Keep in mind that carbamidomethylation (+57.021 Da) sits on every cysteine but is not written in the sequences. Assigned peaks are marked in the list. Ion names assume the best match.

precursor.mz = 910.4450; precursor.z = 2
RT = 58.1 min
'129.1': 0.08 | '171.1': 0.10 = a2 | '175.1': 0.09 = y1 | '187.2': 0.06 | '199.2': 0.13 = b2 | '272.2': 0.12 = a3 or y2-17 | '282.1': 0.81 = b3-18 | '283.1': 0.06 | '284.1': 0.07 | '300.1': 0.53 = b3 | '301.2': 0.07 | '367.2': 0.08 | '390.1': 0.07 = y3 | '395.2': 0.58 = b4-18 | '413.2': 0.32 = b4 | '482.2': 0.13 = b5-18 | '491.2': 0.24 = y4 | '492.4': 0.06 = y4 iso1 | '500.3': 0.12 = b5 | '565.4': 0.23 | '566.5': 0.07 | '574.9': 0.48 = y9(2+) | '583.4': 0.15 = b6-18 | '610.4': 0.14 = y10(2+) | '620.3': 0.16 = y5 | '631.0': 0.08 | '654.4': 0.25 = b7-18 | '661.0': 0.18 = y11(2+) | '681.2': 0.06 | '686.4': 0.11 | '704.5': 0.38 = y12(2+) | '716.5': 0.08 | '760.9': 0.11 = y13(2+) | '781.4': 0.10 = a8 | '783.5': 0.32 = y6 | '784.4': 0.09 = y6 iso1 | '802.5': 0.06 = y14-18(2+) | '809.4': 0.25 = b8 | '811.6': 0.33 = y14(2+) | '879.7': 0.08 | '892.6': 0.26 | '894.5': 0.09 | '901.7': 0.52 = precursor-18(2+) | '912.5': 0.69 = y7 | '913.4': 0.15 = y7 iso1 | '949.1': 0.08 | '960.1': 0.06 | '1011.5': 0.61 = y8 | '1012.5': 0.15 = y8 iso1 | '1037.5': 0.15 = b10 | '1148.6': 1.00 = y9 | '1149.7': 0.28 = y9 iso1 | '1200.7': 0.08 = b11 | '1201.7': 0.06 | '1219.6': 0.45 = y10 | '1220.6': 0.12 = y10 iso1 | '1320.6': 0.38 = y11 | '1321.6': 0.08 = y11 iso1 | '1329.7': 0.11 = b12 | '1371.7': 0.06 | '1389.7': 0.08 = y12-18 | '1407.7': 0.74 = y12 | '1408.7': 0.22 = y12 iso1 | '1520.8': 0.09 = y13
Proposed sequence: [Formyl]-GITISTAHVEYETTNR [probable]
PTMs: formylation on the N-terminus
Formula: C77H122N22O29
Calculated mass: 1818.8748 Da
Precursor mass error: +0.4 ppm
Matched intensity: 88%
Backbone bonds with an ion: 13 of 15
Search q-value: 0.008
Residues the ladder does not order: G1-I2, T14-N15

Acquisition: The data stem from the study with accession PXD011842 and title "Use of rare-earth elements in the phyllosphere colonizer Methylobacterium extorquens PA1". Sample species: Methylorubrum extorquens PA1. Experimental condition: strain: PA1; material: bacterial cells. The digesting enzyme was trypsin. Measured on Orbitrap Fusion (HCD). The fragment scans are low resolution (about ±0.5 m/z).